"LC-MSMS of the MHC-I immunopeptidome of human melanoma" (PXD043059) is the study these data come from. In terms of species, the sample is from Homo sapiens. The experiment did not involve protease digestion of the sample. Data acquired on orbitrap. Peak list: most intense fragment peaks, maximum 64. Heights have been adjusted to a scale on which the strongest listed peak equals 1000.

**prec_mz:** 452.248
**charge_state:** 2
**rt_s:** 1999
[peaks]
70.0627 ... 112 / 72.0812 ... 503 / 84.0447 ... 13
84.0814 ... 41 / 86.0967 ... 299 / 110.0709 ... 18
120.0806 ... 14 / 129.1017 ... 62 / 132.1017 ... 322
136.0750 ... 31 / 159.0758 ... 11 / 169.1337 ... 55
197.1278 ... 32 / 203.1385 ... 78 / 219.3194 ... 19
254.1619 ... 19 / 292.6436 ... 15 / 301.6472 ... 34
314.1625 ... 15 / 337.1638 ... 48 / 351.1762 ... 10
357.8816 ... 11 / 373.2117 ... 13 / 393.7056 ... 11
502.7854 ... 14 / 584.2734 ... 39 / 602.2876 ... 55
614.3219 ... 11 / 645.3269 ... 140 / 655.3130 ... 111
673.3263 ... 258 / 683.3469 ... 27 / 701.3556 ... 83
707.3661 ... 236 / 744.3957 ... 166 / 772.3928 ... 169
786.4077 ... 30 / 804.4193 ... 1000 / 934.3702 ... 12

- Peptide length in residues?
  A total of 9 residues.

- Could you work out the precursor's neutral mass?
  The m/z less the proton mass (1.00728), all multiplied by 2, is 902.481 Da.

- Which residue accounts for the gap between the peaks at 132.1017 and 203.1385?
  The gap comes to 71.0368. The residue that fits is alanine (A), residue mass 71.0371.

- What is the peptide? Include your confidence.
  VPSRSSSAL (0.99)

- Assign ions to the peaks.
  m/z 72.0812: immonium V
m/z 86.0967: immonium L/I
m/z 132.1017: y1
m/z 159.0758: internal SA
m/z 169.1337: a2
m/z 197.1278: b2
m/z 203.1385: y2
m/z 393.7056: y8-H2O 2+
m/z 602.2876: internal PSRSSS
m/z 614.3219: b6
m/z 683.3469: b7-H2O
m/z 701.3556: b7
m/z 707.3661: y7
m/z 744.3957: a8
m/z 772.3928: b8
m/z 786.4077: y8-H2O
m/z 804.4193: y8

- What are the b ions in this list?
  b2, b6, b7 and b8.

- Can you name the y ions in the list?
  y1, y2, y7 and y8.

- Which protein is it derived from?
  E3 ubiquitin-protein ligase RNF213 (RNF213, Q63HN8), residues 2106 to 2114.

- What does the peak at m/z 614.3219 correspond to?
  m/z 614.3219: b6, the first 6 residues (VPSRSS), charge 1+.